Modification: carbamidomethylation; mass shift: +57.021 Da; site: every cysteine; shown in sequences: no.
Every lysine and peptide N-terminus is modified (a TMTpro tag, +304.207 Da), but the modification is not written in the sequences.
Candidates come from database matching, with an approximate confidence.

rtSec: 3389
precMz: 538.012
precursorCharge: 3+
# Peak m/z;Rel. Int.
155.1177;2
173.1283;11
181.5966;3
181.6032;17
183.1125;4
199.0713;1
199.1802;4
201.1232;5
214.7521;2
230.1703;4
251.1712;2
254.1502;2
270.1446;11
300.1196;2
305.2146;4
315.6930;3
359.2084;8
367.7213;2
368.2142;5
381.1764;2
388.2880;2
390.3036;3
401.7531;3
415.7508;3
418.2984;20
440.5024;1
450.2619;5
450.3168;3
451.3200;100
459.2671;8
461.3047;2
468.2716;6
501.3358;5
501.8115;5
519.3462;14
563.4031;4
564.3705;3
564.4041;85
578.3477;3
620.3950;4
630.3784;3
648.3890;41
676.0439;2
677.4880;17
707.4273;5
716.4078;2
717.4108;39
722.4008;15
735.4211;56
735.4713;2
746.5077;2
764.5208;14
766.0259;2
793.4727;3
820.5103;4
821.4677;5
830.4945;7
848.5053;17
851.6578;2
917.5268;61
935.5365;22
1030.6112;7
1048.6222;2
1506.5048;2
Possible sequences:
1. ITESLSLLK (confidence 85%)
2. ITESLSILK (confidence 15%)
Calculated mass: 1611.0104 Da; Share of listed intensity explained: 78%; Precursor neutral mass: 1611.014 Da; Order taken from the database: none
Annotated peaks for the first candidate:
| m/z | ion |
|---|---|
| 451.32 | y1 +K |
| 564.40 | y2 +L |
| 677.49 | y3 +L |
| 764.52 | y4 +S |
| 418.30 | b1 +I |
| 519.35 | b2 +T |
| 648.39 | b3 +E |
| 735.42 | b4 +S |
| 848.51 | b5 +L |
| 935.54 | b6 +S |
| 1048.62 | b7 +L |
| 746.51 | y4-H2O |
| 501.34 | b2-H2O |
| 630.38 | b3-H2O |
| 717.41 | b4-H2O |
| 830.49 | b5-H2O |
| 917.53 | b6-H2O |
| 1030.61 | b7-H2O |
| 390.30 | a1 |
| 620.40 | a3 |
| 707.43 | a4 |
| 820.51 | a5 |
| 173.13 | SL-CO internal |
| 183.11 | SL-H2O internal |
| 201.12 | SL internal |
| 305.21 | whole tag |

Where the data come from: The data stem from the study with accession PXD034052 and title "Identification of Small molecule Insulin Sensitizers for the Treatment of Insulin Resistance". Sample species: Mus musculus. Recorded for this sample: multiplex: pooled TMTpro-16plex channels of mixed experimental conditions. Protease used: trypsin. Spectra from Orbitrap Eclipse, fragmentation method HCD.